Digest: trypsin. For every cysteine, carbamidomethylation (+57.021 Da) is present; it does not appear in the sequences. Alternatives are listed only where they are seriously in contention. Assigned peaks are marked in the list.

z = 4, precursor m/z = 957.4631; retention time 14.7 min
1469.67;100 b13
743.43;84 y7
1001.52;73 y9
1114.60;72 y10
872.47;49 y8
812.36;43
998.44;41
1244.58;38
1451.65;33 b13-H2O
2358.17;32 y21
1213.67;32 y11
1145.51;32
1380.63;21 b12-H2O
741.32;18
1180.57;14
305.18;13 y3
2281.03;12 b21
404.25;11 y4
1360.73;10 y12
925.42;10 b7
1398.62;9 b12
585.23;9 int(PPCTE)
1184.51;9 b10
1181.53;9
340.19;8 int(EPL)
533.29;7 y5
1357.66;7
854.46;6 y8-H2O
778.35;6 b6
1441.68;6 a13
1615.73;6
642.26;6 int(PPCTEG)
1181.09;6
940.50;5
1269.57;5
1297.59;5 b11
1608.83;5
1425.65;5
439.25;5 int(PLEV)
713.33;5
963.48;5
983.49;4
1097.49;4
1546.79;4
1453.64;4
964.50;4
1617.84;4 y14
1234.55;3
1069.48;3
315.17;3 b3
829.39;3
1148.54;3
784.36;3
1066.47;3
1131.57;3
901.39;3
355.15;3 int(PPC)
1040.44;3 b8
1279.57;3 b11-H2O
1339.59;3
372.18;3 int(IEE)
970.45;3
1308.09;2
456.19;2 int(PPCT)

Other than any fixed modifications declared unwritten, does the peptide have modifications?
Yes, the following: deamidation on N8.

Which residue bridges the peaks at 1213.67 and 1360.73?
The difference is 147.06, which corresponds to phenylalanine (F), residue mass 147.07.

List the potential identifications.
* SINYYHFN[Deamidated]GSLTAPPCTEGVAWFVIEEPLEVSAK (confidence 98%)

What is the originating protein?
carbonic anhydrase (BB451_03625, A0AB73RCJ5, Helicobacter pylori), residues 180 to 213 (shared; other genes: 29).